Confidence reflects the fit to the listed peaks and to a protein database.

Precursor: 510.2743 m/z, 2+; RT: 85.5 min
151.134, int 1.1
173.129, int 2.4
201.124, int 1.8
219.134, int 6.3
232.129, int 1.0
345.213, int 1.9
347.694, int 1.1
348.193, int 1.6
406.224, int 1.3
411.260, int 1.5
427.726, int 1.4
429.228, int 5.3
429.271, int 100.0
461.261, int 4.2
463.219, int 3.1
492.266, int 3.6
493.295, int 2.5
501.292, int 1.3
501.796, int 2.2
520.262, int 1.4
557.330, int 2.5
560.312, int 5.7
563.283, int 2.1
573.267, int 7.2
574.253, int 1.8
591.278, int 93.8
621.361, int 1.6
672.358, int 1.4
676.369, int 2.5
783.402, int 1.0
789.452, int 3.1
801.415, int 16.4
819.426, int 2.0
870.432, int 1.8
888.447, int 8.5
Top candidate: SLFDQPLSI
Assignment confidence: confident
Elemental formula: C47H74N10O15 | Intensity explained: 86% | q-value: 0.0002 | Protein: T-cell activation Rho GTPase-activating protein (TAGAP, Q8N103) | Taxon: Homo sapiens | Neutral mass: 1018.534 Da | Order taken from the database: S1-L2, P6-L7
Fragment matches:
173.129,a_2
201.124,b_2
219.134,y_2
348.193,b_3
411.260,y_4-H2O
429.271,y_4
463.219,b_4
557.330,y_5
563.283,a_5
573.267,b_5-H2O
574.253,b_5-NH3
591.278,b_5
672.358,y_6
783.402,b_7-H2O
801.415,b_7
819.426,y_7
870.432,b_8-H2O
888.447,b_8

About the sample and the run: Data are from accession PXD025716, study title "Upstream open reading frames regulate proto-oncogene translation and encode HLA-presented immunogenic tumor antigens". The sample was sourced from Homo sapiens. Sample conditions: material: CD34-enriched hematopoietic progenitor cells from mobilized blood; clinical group: benign (no hematological malignancy); extract: HLA class I peptides (W6/32 immunoaffinity); method: nano-LC-MS/MS, Orbitrap Fusion Lumos, CID, positive. A protease was not used on the sample before the peptides were measured. Fragmentation method: CID.